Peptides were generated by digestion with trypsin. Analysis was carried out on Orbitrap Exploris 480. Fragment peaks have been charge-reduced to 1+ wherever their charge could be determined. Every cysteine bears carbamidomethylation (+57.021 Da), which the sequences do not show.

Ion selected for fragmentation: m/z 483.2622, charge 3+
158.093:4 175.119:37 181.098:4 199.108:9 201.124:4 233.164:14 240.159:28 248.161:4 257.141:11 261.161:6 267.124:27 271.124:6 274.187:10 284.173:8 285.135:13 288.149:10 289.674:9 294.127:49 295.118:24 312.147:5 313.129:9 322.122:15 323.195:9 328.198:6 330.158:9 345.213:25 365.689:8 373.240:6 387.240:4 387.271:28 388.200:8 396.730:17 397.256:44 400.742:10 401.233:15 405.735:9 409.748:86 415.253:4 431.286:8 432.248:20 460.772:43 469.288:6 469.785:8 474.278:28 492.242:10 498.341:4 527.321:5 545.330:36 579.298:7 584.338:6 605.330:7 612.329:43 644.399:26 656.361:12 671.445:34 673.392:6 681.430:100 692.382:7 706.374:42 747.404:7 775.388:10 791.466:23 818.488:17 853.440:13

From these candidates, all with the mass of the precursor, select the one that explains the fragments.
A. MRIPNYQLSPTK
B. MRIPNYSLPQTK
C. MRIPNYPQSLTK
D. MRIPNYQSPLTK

A, namely MRIPNYQLSPTK. Count the b and y ions that match: 11 for A, 8 for B, 8 for C and 9 for D.

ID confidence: 99%
Matched peaks:
612.329,b5
545.330,y5
345.213,y3
432.248,y4
401.233,b3
656.361,y6-NH3
288.149,b2
775.388,b6
388.200,b6^2+
673.392,y6
271.124,b2-NH3
584.338,a5
373.240,a3
527.321,y5-H2O
248.161,y2
201.124,b3^2+